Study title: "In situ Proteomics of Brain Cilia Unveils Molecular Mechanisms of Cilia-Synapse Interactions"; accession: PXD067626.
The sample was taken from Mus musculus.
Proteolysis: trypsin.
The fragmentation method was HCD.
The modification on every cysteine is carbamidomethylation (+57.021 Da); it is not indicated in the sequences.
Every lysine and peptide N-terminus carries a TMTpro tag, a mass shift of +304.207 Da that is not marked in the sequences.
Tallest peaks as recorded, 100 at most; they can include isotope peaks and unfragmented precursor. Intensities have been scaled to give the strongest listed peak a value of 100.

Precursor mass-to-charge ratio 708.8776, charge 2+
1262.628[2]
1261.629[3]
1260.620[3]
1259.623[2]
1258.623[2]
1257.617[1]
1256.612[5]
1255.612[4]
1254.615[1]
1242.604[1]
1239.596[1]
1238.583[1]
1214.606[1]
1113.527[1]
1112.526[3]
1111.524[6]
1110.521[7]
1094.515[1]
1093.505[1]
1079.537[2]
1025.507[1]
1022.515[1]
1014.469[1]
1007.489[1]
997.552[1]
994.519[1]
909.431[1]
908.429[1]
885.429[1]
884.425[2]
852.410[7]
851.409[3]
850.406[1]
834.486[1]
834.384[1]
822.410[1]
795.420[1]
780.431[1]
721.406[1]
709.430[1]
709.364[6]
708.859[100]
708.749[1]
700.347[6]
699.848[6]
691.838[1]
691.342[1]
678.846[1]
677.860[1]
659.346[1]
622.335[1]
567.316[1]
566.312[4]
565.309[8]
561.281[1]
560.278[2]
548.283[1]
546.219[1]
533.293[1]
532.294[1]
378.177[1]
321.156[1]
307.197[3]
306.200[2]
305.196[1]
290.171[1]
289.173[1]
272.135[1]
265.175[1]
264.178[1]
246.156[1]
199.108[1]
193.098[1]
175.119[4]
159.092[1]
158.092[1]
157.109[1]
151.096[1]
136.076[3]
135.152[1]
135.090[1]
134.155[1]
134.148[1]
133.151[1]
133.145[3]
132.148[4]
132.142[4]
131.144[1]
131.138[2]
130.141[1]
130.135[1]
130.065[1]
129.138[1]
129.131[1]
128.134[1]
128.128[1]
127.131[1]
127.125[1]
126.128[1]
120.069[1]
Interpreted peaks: y1 +R at 175.119, y6 at 795.420, y8 +TE at 1025.507, b3 +STE at 622.335, b4 +V at 721.406, b5 +L at 834.486, b6 +Y at 997.552, y1-H2O at 157.109, y1-NH3 at 158.092, y2-NH3 at 272.135, y8-H2O at 1007.489, immonium Y at 136.076, reporter at 126.128, reporter at 127.125, reporter at 127.131, reporter at 128.128, reporter at 128.134, reporter at 129.131, reporter at 129.138, reporter at 130.135, reporter at 130.141, reporter at 131.138, reporter at 131.144, reporter at 132.142, reporter at 132.148, reporter at 133.145, reporter at 133.151, reporter at 134.148, reporter at 134.155, reporter at 135.152
Plausible peptides: {"STEVLYMNR": "80%"}